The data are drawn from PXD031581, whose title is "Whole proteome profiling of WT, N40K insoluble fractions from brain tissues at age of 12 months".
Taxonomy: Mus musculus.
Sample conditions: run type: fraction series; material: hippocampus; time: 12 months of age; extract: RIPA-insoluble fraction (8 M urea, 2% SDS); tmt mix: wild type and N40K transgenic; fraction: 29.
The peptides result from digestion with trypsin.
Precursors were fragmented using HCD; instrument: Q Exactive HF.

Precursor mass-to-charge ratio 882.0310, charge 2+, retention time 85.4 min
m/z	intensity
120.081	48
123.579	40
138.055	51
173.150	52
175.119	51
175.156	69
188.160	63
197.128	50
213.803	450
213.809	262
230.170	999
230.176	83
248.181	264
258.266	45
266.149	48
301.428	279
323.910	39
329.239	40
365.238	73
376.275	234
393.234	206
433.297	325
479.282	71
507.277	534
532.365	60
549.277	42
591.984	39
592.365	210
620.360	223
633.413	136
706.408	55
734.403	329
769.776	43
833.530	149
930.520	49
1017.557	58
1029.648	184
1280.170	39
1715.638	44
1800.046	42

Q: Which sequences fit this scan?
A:
#1 [+229.1629]-YNINPVSLTVGK[+229.1629] 0.99

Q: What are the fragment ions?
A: 197.128 -> PV internal | 230.170 -> tag ion | 365.238 -> a1 | 376.275 -> y1 | 393.234 -> b1 | 433.297 -> y2 | 479.282 -> a2 | 507.277 -> b2 | 532.365 -> y3 | 592.365 -> a3 | 620.360 -> b3 | 633.413 -> y4 | 706.408 -> a4 | 734.403 -> b4 | 833.530 -> y6 | 930.520 -> b6 | 1017.557 -> b7 | 1029.648 -> y8

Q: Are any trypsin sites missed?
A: No, none.

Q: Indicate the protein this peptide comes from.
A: Alpha-aminoadipic semialdehyde synthase, mitochondrial (Aass, Q99K67), residues 524 to 535.